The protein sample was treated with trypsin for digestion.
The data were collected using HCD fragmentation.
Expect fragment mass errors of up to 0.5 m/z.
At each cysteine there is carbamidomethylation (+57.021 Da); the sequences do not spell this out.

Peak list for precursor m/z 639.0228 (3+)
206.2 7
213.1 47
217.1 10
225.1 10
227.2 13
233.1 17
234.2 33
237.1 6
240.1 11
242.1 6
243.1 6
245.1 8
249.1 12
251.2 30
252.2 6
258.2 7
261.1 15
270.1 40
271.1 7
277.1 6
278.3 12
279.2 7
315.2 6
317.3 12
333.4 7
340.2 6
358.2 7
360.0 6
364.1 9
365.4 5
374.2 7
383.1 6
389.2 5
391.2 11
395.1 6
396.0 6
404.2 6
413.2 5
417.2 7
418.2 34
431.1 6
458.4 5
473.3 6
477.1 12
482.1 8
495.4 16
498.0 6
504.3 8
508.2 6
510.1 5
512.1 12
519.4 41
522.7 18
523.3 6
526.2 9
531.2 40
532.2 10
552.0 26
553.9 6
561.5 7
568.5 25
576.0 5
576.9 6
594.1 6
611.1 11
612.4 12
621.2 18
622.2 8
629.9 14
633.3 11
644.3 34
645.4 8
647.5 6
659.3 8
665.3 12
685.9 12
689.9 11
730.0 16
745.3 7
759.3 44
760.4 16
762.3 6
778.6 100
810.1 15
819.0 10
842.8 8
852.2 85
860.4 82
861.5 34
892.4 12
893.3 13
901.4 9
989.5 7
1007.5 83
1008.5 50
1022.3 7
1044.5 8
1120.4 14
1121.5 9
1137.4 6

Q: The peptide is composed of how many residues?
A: Residues: 17.

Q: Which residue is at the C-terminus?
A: Lysine, i.e. K.

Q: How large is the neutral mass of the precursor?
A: The expression (m/z − 1.00728) × 3 evaluates to 1914.047 Da.

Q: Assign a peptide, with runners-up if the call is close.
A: {"IVFPEGLDERILEAVSK": "99%"}

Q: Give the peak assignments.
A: {"b2": 213.1, "y2-NH3": 217.1, "y2": 234.2, "y3": 333.4, "y4": 404.2, "y8²⁺": 458.4, "y14³⁺": 519.4, "y9²⁺": 522.7, "y15³⁺ or b5-H2O": 568.5, "prec-H2O³⁺": 633.3, "y12²⁺": 665.3, "y13²⁺": 730.0, "y7": 759.3, "y7 isotope": 760.4, "y14²⁺": 778.6, "y15²⁺": 852.2, "y16²⁺": 901.4, "y9": 1044.5}

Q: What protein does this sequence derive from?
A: Phosphate acetyltransferase (pta, P39646), residues 19 to 35.

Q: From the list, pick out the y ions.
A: y2, y3, y4, y7, y8, y9, y12, y13, y14, y15 and y16.

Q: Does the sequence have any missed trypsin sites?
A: 1: after R10.

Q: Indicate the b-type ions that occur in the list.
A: b2.